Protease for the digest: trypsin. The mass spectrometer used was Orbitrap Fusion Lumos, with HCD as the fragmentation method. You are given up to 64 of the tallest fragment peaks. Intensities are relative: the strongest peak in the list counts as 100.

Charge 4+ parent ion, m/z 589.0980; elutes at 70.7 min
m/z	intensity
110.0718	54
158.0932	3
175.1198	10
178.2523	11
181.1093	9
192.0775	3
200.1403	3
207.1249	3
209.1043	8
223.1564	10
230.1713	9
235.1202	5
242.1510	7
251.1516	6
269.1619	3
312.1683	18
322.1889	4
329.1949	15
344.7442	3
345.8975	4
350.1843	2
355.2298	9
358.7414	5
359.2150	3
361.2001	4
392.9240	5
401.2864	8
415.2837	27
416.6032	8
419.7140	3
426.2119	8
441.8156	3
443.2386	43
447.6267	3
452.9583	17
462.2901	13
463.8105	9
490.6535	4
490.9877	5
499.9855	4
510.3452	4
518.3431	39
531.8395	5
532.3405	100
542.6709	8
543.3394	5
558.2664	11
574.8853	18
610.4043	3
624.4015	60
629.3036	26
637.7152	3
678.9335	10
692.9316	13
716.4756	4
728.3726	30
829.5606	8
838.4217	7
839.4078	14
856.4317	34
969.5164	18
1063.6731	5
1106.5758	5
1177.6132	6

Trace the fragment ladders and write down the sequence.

Neutral precursor mass: 2352.363 Da, from m/z 589.0980 at charge 4+.

Starting from water plus a proton (19.018), the y series reads from the C-terminus:
y1 175.1198: +156.1020 = R
y3 329.1949: +154.0751 = a gap, perhaps G + P
y4 443.2386: +114.0437 = N
y5 558.2664: +115.0278 = D
y6 629.3036: +71.0372 = A
y7 728.3726: +99.0690 = V
y8 856.4317: +128.0591 = Q
y9 969.5164: +113.0847 = L/I
y10 1106.5758: +137.0594 = H
y11 1177.6132: +71.0374 = A
MH+ exceeds the last y ion by 1175.76, corresponding to a gap, left open

b series, read from the N-terminus, starting from a proton (1.007):
b1 359.2150: +358.2077 = E with the terminal +229.16
b2 716.4756: +357.2606 = K(+229.16)
b3 829.5606: +113.0850 = L/I
b5 1063.6731: +234.1125 = a gap, perhaps A + Y, or F + S, or H + P

The complement of y 1177.6132 lies 113.09 from b 1063.6731: L/I

The steps fix [+229.1629]-EK[+229.1629]L{234.1125}LAHLQVADN{154.0751}R, where a mass stands for residues that they leave open. Leu and Ile weigh the same, so both are written L.

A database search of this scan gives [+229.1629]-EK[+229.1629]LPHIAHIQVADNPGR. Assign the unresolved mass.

- PH: calculated 234.112, observed 234.1125
- PG: calculated 154.074, observed 154.0751
Calculated mass 2352.343 Da; observed 2352.363 Da.

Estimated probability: 99%
Peak assignments:
* 532.3405 = b5^2
* 624.4015 = b7^2
* 110.0718 = imm H
* 443.2386 = y4
* 856.4317 = y8
* 728.3726 = y7
* 415.2837 = b3^2
* 629.3036 = y6
* 312.1683 = y3-17
* 969.5164 = y9
* 329.1949 = y3
* 839.4078 = y8-17
* 692.9316 = b8^2
* 462.2901 = b8^3
* 558.2664 = y5
* 175.1198 = y1
* 223.1564 = int. HI-28
* 181.1093 = int. AH-28
* 355.2298 = b5^3
* 463.8105 = b4^2
* 230.1713 = intact tag
* 209.1043 = int. AH
* 426.2119 = y4-17
* 829.5606 = b3
* 542.6709 = b10^3
* 416.6032 = b7^3
* 838.4217 = y8-18
* 242.1510 = int. IQ
* 1177.6132 = y11
* 251.1516 = int. HI
* 1106.5758 = y10
* 235.1202 = int. PH
* 392.9240 = b6^3
* 358.7414 = b2^2
* 1063.6731 = b5
* 499.9855 = b9^3
* 322.1889 = int. HIA
* 716.4756 = b2
* 207.1249 = int. PH-28
* 158.0932 = y1-17
* 419.7140 = y8-18^2
* 637.7152 = b13^3
* 359.2150 = b1